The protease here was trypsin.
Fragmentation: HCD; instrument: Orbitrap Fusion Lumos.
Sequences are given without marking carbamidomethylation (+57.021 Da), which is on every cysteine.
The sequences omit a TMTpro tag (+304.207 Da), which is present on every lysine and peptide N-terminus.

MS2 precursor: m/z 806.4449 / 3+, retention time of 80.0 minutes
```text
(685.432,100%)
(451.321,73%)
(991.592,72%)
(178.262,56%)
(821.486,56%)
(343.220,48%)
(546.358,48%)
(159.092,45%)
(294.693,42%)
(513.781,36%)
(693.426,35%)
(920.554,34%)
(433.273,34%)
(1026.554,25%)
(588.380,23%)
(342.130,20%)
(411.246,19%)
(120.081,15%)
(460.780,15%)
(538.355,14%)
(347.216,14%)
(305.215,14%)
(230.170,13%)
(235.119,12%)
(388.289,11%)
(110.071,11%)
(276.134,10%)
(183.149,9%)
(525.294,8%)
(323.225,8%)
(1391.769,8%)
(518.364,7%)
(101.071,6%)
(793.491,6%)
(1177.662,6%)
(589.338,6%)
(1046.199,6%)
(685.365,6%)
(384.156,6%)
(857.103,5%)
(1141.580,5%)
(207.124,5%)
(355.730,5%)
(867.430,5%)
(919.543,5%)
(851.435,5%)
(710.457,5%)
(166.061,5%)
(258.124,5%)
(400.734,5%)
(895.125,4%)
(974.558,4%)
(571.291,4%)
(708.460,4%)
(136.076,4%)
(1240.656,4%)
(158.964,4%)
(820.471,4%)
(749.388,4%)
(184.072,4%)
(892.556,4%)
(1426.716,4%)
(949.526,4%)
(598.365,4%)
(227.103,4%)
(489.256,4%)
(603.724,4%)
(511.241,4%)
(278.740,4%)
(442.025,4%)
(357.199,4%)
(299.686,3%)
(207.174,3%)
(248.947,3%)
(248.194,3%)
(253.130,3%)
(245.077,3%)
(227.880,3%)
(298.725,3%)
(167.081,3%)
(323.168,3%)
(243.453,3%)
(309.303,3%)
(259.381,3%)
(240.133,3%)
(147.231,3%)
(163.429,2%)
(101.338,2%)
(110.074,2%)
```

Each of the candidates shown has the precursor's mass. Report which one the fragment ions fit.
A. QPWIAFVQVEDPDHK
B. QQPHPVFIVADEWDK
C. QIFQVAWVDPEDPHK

Choice C (QIFQVAWVDPEDPHK).

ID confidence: 99%
Ion assignments: 101.071 is imm(Q) | 110.071 is imm(H) | 120.081 is imm(F) | 159.092 is imm(W) | 207.124 is internal PH-CO | 227.103 is internal PE | 235.119 is internal PH | 245.077 is internal ED | 258.124 is internal AW | 276.134 is internal FQ | 294.693 is y2 2+ | 305.215 is tag ion | 342.130 is internal DPE | 343.220 is y3 2+ | 400.734 is y4 2+ | 433.273 is b1 | 451.321 is y1 | 513.781 is y6 2+ | 518.364 is a2 | 546.358 is b2 | 571.291 is y7 2+ | 588.380 is y2 | 685.432 is y3 | 693.426 is b3 | 749.388 is y10 2+ | 793.491 is a4 | 821.486 is b4 | 892.556 is a5 | 920.554 is b5 | 974.558 is b6-NH3 | 991.592 is b6 | 1026.554 is y6 | 1141.580 is y7 | 1177.662 is b7 | 1240.656 is y8 | 1391.769 is b9